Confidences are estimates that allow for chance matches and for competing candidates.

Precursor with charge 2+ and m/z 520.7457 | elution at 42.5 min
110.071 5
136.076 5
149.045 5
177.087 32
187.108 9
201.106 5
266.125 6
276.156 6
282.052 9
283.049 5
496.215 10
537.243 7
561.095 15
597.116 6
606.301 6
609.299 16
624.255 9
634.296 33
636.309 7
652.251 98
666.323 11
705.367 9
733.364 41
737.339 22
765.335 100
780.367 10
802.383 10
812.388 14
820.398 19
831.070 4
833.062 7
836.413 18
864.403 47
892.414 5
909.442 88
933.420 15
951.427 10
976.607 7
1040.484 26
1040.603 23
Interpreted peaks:
177.09: y2
276.16: y3
812.39: y8
909.44: y9
652.25: b6
765.34: b7
864.40: b8
951.43: b9
892.41: y9-NH3
933.42: b9-H2O
201.11: a2
624.26: a6
737.34: a7
836.41: a8
1040.48: prec
187.11: int(VS)
634.30: int(PNGDHI)
110.07: imm. H
Proposed peptide: MPNGDHIVSA (confidence 99%)
Modified residues: none; Molecular formula: C43H69N13O15S; Mass error: +1.1 ppm; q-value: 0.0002; Protein: Platelet-activating factor acetylhydrolase IB subunit beta (PAFAH1B1, P43034); Location: 201-210; Measured neutral mass: 1039.477 Da; Residues the ladder does not order: N3-H6
Probable co-eluting peptide: HQTELGNQL, 2+, precursor 520.26. Ions: b2 266.13, b4 496.22, b5 609.30, b6 666.32, b7 780.37

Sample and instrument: This sample is of Homo sapiens origin. Sample conditions: material: primary tumor tissue (colon); clinical group: colorectal adenocarcinoma; extract: HLA class I peptides (W6/32 immunoprecipitation). Proteolytic digestion was not part of the sample preparation. Analysis was carried out on Orbitrap Ascend.